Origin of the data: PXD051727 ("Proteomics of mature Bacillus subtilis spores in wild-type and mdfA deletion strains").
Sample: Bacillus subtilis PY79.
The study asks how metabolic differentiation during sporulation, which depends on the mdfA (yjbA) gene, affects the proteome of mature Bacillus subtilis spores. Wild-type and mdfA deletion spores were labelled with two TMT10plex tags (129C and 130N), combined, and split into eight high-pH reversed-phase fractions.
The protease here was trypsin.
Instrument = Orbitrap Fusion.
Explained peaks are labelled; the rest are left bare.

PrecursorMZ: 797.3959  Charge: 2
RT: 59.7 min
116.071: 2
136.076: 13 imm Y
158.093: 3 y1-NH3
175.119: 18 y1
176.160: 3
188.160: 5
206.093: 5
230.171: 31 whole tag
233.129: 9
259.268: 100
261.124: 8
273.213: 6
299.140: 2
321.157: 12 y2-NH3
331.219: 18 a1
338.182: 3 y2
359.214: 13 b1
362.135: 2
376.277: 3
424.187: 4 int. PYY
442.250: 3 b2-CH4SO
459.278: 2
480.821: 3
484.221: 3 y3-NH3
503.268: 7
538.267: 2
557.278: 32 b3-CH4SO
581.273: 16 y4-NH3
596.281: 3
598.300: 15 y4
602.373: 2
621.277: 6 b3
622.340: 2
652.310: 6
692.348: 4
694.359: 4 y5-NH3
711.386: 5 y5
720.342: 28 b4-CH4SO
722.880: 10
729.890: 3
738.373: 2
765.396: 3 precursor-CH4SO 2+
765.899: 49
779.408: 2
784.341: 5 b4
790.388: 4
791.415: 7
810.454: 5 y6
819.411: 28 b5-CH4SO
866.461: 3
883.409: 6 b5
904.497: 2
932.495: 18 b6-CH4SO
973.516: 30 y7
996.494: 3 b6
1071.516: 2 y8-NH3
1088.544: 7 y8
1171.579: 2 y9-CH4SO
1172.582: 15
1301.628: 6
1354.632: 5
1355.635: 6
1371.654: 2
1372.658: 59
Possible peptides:
1. (+229.16)-EM(+15.99)DYVLPYYR	near certain
Mods: a TMT 6/10/11-plex tag on the N-terminus and oxidation on M2 | Formula: C71[13C]4H109N14[15N]O21S | Mass error: +1.6 ppm | Bond coverage: 8 of 9 | Protein match: 2-oxoisovalerate dehydrogenase subunit alpha (bfmBAA, P37940)